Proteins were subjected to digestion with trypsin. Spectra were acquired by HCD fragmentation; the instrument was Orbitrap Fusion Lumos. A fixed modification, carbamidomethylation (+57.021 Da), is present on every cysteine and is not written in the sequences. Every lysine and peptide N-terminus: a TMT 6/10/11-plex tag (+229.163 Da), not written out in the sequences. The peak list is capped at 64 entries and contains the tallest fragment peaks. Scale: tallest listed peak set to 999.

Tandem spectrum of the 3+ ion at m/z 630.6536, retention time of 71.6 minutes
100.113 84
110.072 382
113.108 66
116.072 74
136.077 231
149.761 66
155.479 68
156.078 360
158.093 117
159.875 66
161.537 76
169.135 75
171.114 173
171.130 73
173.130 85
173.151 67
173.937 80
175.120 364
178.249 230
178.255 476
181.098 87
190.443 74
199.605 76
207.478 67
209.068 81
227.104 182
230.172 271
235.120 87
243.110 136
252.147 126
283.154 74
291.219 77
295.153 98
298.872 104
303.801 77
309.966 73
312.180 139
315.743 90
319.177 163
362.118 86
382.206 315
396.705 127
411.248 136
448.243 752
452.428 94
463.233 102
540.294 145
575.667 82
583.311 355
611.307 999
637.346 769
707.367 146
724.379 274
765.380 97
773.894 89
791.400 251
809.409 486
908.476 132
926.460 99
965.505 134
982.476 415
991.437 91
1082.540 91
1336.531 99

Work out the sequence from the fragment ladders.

The precursor m/z of 630.6536 at charge 3+ translates to a neutral mass of 1888.939 Da.

y ions, from the C-terminus, starting at water plus a proton (19.018):
y1 175.120: +156.102 = R
y2 312.180: +137.060 = H
y3 411.248: +99.068 = V
y4 540.294: +129.046 = E
y5 637.346: +97.052 = P
y6 724.379: +87.033 = S
y? 982.476: +258.097 = perhaps E + E
Step from the final y ion to the whole peptide (MH+): 907.47 = an unassigned stretch

With a proton (1.007) as the starting point, the b ladder from the N-terminus reads:
b? 448.243: +447.236 = a gap consistent with A + M(+15.99), or M + S, after taking off the terminal +229.16
b? 611.307: +163.064 = Y
b? 809.409: +198.102 = a gap consistent with P + T
b? 908.476: +99.067 = V
b? 965.505: +57.029 = G

Joining the ladders at b 965.505 and y 724.379: 201.07 = a gap consistent with N + S

That gives [gap 447.236]Y[gap 198.102]VG[gap 201.07]SPEVHR; these steps do not settle the rest.

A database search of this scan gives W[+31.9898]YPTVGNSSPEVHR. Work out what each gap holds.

447.236 Da is [+229.1629]-W[+31.9898], whose residues add up to 447.232.
198.102 Da is PT, whose residues add up to 198.100.
201.07 Da is NS, whose residues add up to 201.075.
The whole peptide comes to 1888.927 Da, against 1888.939 measured.

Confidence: 0.90
Interpreted peaks:
| m/z | ion |
|---|---|
| 611.307 | b2 |
| 637.346 | y5 |
| 448.243 | b1 |
| 809.409 | b4 |
| 982.476 | y9 |
| 110.072 | imm H |
| 175.120 | y1 |
| 583.311 | a2 |
| 724.379 | y6 |
| 230.172 | whole tag |
| 791.400 | b4-H2O |
| 136.077 | imm Y |
| 227.104 | int. PE |
| 319.177 | y5++ |
| 540.294 | y4 |
| 312.180 | y2 |
| 411.248 | y3 |
| 965.505 | b6 |
| 908.476 | b5 |
| 158.093 | y1-NH3 |
| 463.233 | y8++ |
| 295.153 | y2-NH3 |